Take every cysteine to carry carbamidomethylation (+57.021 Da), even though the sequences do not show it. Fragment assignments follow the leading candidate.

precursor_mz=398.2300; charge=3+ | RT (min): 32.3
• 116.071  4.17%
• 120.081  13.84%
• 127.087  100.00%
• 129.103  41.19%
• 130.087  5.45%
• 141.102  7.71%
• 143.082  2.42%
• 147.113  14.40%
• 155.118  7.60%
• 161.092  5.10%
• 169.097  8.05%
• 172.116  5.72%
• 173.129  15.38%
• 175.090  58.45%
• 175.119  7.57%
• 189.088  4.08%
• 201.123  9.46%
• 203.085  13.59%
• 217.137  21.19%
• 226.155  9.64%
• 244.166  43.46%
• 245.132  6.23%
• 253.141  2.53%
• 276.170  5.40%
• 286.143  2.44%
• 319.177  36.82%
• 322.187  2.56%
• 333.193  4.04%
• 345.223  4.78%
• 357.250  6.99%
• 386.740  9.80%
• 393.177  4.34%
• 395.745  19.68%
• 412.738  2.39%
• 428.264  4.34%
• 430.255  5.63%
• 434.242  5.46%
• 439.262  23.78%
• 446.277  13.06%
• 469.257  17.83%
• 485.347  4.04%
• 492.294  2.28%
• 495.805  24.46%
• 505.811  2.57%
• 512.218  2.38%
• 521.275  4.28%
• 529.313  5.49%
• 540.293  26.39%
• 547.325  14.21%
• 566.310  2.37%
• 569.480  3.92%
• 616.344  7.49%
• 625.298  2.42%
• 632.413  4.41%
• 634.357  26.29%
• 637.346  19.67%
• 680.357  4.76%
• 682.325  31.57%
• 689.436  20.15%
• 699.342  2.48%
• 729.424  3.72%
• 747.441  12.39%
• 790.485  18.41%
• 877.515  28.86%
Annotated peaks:
120.081 F immonium
129.103 y(1)-H2O
130.087 y(1)-NH3
147.113 y(1)
175.090 a(2)
203.085 b(2)
226.155 y(2)-H2O
244.166 y(2)
333.193 internal-GFK
345.223 y(6)++
357.250 y(3)
386.740 y(7)-H2O++
393.177 internal-STGF
395.745 y(7)++
430.255 y(8)-H2O++
434.242 internal-TGFK
439.262 y(8)++
446.277 internal-GFKI
485.347 y(4)
495.805 y(9)++
632.413 y(5)
689.436 y(6)
790.485 y(7)
877.515 y(8)
Peptide matches:
  AMLSTGFKIPK - 99%
Formula: C55H93N13O14S; Calculated monoisotopic mass: 1191.6686 Da; Cleavages seen: 9 of 10; From protein: Multifunctional protein CAD (CAD, P27708); Protein positions: 1302-1312; Neutral mass: 1191.668 Da

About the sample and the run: The biological material was derived from Homo sapiens. Digestion was done with trypsin. Fragmented by HCD.